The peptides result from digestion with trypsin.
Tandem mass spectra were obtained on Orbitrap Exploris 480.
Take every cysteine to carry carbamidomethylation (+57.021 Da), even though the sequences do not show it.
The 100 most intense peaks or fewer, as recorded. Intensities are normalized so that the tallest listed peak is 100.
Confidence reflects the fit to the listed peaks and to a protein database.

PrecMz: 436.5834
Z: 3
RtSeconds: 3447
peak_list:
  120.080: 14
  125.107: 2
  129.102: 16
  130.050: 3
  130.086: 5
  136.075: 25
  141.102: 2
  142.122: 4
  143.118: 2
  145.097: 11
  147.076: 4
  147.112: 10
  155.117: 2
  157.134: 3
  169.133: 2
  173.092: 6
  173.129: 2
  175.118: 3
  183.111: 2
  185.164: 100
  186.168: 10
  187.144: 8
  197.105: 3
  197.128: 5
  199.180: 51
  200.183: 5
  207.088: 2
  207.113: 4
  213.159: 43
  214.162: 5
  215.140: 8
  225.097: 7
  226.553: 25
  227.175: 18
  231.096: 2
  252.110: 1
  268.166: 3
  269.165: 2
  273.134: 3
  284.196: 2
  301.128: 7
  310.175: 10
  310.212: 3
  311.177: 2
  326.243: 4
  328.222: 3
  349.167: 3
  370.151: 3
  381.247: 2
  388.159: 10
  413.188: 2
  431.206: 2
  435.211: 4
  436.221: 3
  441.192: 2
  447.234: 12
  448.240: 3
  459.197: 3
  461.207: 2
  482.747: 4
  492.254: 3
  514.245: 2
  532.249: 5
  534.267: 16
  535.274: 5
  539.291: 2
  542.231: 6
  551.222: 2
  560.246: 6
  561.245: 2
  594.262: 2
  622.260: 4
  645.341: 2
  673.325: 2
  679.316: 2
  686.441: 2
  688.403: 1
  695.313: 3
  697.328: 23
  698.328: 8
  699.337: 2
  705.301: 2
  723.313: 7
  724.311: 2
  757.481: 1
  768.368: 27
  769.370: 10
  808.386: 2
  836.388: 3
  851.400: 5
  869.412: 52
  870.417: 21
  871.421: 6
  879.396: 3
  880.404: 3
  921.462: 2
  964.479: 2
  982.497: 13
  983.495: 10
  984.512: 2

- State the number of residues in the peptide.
  Residues: 11.

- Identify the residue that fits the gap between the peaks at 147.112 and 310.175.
  Delta = 163.063; match: tyrosine (Y) (residue mass 163.063).

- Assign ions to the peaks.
  129.102 y_1-H2O, 130.086 y_1-NH3, 136.075 imm(Y), 145.097 int. TA-CO, 147.076 y_2-NH3 2+, 147.112 y_1, 173.092 int. TA, 185.164 a_2, 186.168 a_2 M+1, 187.144 int. LT-CO, 197.105 int. SH-CO, 197.128 int. LT-H2O, 199.180 int. LL-CO, 200.183 int. LL-CO M+1, 207.088 int. SH-H2O, 213.159 b_2, 214.162 b_2 M+1, 215.140 int. LT, 225.097 int. SH, 227.175 int. LL, 273.134 int. HY-CO, 301.128 int. HY, 310.175 y_2, 310.212 int. LLT-H2O, 311.177 y_2 M+1, 326.243 b_3, 328.222 int. LLT, 349.167 y_5 2+, 370.151 int. YSH-H2O, 388.159 int. YSH, 447.234 y_3, 448.240 y_3 M+1, 459.197 int. AYSH, 482.747 y_8-H2O 2+, 534.267 y_4, 535.274 y_4 M+1, 539.291 y_9-H2O 2+, 551.222 int. YSHY, 679.316 y_5-H2O, 697.328 y_5, 698.328 y_5 M+1, 699.337 y_5 M+2, 768.368 y_6, 769.370 y_6 M+1, 851.400 y_7-H2O, 869.412 y_7, 870.417 y_7 M+1, 871.421 y_7 M+2, 964.479 y_8-H2O, 982.497 y_8, 983.495 y_8 M+1

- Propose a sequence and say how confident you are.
  LVLLTAYSHYK
Confidence: very strong, 99%
Not ruled out: none close

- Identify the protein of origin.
  Response regulator with CheY-like receiver, AAA-type ATPase, and DNA-binding domains (Ferpe_1792, H9UEA2), residues 78 to 88.